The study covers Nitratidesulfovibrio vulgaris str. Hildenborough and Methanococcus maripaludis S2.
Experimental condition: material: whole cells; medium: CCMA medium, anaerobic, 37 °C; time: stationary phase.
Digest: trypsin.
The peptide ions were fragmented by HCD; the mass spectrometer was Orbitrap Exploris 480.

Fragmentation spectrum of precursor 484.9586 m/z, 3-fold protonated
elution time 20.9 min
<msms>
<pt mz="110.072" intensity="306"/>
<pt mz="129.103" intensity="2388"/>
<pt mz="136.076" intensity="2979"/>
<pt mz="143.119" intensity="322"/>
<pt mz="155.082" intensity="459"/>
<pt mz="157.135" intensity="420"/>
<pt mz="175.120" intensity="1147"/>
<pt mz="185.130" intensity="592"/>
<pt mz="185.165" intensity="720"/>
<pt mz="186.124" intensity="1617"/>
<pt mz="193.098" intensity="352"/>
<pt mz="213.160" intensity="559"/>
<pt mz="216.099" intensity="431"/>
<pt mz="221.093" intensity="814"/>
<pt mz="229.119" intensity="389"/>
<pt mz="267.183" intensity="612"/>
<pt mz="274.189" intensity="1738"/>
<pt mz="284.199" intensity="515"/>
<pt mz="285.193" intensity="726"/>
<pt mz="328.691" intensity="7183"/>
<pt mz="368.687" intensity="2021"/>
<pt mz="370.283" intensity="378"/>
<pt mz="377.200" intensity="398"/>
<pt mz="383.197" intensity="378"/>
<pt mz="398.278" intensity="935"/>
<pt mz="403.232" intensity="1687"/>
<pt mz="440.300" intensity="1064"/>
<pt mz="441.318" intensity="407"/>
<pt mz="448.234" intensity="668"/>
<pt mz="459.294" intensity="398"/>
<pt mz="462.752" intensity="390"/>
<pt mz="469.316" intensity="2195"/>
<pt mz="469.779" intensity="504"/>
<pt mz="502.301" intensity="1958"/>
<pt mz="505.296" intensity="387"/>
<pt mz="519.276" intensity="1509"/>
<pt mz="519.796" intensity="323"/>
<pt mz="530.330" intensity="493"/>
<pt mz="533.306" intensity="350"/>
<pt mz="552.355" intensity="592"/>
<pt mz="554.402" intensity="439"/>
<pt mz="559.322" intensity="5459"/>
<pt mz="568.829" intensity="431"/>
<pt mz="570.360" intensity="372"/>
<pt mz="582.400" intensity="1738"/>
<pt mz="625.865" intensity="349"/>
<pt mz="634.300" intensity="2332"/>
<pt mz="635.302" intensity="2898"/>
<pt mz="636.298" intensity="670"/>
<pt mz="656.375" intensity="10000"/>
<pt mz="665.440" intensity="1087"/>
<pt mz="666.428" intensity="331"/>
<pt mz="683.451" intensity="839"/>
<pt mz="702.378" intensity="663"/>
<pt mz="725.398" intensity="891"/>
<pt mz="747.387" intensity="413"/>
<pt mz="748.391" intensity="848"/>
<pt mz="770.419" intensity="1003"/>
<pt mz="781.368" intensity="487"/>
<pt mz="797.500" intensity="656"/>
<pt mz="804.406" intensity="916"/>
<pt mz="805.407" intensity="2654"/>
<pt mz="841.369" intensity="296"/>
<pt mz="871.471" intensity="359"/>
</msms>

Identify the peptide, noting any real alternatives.
GKVIALTNPGVEVR (99%)

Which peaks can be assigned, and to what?
155.082 is int(PG), 157.135 is int(IA-28), 175.120 is y1, 185.130 is int(IA), 185.165 is int(VI-28), 186.124 is b2, 213.160 is int(VI), 216.099 is int(TN), 229.119 is int(VE), 267.183 is b3-18, 274.189 is y2, 284.199 is int(VIA), 285.193 is b3, 328.691 is y6(2+), 370.283 is a4, 377.200 is y7-17(2+), 383.197 is int(PGVE), 398.278 is b4, 403.232 is y3, 441.318 is a5, 469.316 is b5, 502.301 is y4, 554.402 is a6, 559.322 is y5, 582.400 is b6, 625.865 is y12-17(2+), 656.375 is y6, 665.440 is b7-18, 666.428 is b7-17, 683.451 is b7, 770.419 is y7, 871.471 is y8
Likely interfering peptide: YGIDAAAMR/2 at m/z 484.24, with 221.093 is b2, 448.234 is y4, 519.276 is y5, 634.300 is y6, 747.387 is y7, 804.406 is y8